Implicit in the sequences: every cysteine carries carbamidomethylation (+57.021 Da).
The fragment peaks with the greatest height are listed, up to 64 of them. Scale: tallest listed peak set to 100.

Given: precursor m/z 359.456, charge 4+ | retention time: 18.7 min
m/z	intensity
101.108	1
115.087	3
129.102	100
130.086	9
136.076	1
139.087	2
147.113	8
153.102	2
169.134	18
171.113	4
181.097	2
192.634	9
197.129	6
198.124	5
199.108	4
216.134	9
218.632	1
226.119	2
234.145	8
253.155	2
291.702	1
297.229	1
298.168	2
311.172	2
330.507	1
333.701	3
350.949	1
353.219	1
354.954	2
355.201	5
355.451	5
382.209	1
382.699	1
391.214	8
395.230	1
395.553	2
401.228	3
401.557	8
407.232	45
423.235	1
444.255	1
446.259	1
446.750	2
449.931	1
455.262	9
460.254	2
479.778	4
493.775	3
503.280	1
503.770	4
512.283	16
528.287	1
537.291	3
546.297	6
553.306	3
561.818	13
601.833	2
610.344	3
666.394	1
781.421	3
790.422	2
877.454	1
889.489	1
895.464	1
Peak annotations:
147.113 → y1
234.145 → y2
666.394 → y5
333.701 → y5^2
781.421 → y6
391.214 → y6^2
455.262 → y7^2
512.283 → y8^2
561.818 → y9^2
610.344 → y10^2
407.232 → y10^3
449.931 → y11^3
216.134 → b2
401.228 → b10^3
129.102 → y1-18
130.086 → y1-17
382.209 → y6-18^2
382.699 → y6-17^2
446.259 → y7-18^2
446.750 → y7-17^2
503.280 → y8-18^2
503.770 → y8-17^2
553.306 → y9-17^2
601.833 → y10-17^2
198.124 → b2-18
199.108 → b2-17
395.230 → b4-17
354.954 → precursor-18^4
355.201 → precursor-17^4
169.134 → int. PV-28
197.129 → int. PV
311.172 → int. PVN
101.108 → Imm-K
136.076 → Imm-Y
355.451 → precursor-17^4 iso1
Best match: SKPVNKDRYISK
Chance of being right: 99%
Close rivals: none found
Chemical formula: C63H107N19O19 | Theoretical neutral mass: 1433.7991 Da | Matched intensity: 81% | Cleavages seen: 9 of 11 | Source protein: Small nuclear ribonucleoprotein Sm D2 (SNRPD2, P62316) | Position in protein: 87-98 | Taxon: Homo sapiens | Precursor neutral mass: 1433.795 Da | Order taken from the database: R8-I10

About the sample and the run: This sample is of Homo sapiens origin. Conditions of this sample: strain: K562; material: cytoplasmic fraction; extract: total protein; method: nanoLC-MS/MS Q Exactive Plus, data-dependent. The digesting enzyme was trypsin. Fragmentation | HCD.